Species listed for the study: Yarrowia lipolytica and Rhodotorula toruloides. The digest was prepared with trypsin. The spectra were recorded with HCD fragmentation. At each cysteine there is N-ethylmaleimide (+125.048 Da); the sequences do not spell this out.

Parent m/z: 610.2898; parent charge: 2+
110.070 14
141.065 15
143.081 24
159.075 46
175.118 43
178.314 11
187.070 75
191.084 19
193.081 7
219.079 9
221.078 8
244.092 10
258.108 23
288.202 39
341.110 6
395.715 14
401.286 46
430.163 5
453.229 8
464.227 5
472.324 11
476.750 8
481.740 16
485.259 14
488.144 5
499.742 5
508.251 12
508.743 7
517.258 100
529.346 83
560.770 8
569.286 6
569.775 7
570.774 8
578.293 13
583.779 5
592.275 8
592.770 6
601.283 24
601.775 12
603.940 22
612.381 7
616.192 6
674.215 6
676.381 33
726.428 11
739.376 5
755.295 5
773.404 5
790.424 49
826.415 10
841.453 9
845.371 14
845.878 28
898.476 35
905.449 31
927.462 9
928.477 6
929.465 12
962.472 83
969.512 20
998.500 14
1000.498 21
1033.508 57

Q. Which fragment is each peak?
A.
175.118: y1
288.202: y2
401.286: y3
472.324: y4
529.346: y5
676.381: y6
790.424: y7
395.715: y7^2+
905.449: y8
453.229: y8^2+
962.472: y9
481.740: y9^2+
1033.508: y10
517.258: y10^2+
187.070: b2
258.108: b3
612.381: y6-CH4SO
726.428: y7-CH4SO
773.404: y7-NH3
841.453: y8-CH4SO
898.476: y9-CH4SO
969.512: y10-CH4SO
485.259: y10-CH4SO^2+
508.251: y10-H2O^2+
508.743: y10-NH3^2+
674.215: b7-NH3
755.295: b9-CH4SO
159.075: a2
578.293: p-CH4SO^2+
601.283: p-H2O^2+
601.775: p-NH3^2+
244.092: int AGD

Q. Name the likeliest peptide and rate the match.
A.
  GEAGDNM[Oxidation]GALLR (99%)

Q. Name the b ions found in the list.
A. b2 and b3.

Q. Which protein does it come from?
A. Elongation factor Tu (FGENESH: predicted gene_8.421, A0A0K3CJK3, Rhodotorula toruloides), residues 334 to 345 (other genes whose proteins hold it: 3).

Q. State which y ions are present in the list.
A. y1, y2, y3, y4, y5, y6, y7, y8, y9 and y10.

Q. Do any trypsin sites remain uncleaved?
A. Zero missed sites.